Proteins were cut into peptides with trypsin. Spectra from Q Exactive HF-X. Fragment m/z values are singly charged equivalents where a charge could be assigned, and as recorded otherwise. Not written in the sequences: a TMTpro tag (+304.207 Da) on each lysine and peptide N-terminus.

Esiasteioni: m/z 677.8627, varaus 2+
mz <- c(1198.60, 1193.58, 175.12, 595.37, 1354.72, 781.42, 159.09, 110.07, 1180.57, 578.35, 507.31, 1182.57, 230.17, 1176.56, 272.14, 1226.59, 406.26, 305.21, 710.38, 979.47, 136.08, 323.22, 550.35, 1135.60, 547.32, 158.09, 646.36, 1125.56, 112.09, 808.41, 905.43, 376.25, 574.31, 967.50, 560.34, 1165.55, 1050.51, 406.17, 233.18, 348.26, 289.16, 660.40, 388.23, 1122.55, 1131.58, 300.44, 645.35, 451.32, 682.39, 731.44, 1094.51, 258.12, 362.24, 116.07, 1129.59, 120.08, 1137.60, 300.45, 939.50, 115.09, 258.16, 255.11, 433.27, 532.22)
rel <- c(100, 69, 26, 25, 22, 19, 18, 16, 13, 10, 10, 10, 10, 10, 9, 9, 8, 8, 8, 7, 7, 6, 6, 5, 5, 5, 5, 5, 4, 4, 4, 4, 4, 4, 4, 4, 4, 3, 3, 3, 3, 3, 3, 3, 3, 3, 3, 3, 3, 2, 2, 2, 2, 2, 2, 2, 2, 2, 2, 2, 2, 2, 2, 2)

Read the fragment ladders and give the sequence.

The precursor appears at m/z 677.8627 with charge 2+; its neutral mass is 1353.711 Da.

y fragments, read from the C-terminus, starting with one water and one proton (19.018):
y1 175.12: +156.10 = R
y2 289.16: +114.04 = N
y3 388.23: +99.07 = V
y4 574.31: +186.08 = W
y5 645.35: +71.04 = A
y6 808.41: +163.06 = Y
y8 979.47: +171.06 = possibly G + N (order not shown)
Subtracting the last y ion from MH+: 375.25 = A with the terminal +304.21

The b-ion series, read from the N-terminus, with a start of 1.007 (one proton):
b1 376.25: +375.24 = A with the terminal +304.21
b2 433.27: +57.02 = G
b3 547.32: +114.05 = N
b4 710.38: +163.06 = Y
b5 781.42: +71.04 = A
b6 967.50: +186.08 = W
Last b ion to MH+ minus water: 369.21 = a gap of unknown composition

The peptide matched here is AGNYAWVNR; its mass is calculated as 1353.711 Da.

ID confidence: 0.99
Explained peaks: 112.09 is imm(R-NH3); 136.08 is imm(Y); 158.09 is y_1-NH3; 159.09 is imm(W); 175.12 is y_1; 272.14 is y_2-NH3; 289.16 is y_2; 305.21 is tag ion; 348.26 is a_1; 376.25 is b_1; 388.23 is y_3; 406.17 is int. GNYA; 433.27 is b_2; 547.32 is b_3; 574.31 is y_4; 645.35 is y_5; 682.39 is a_4; 710.38 is b_4; 781.42 is b_5; 808.41 is y_6; 905.43 is y_7-NH3; 939.50 is a_6; 967.50 is b_6; 979.47 is y_8; 1354.72 is parent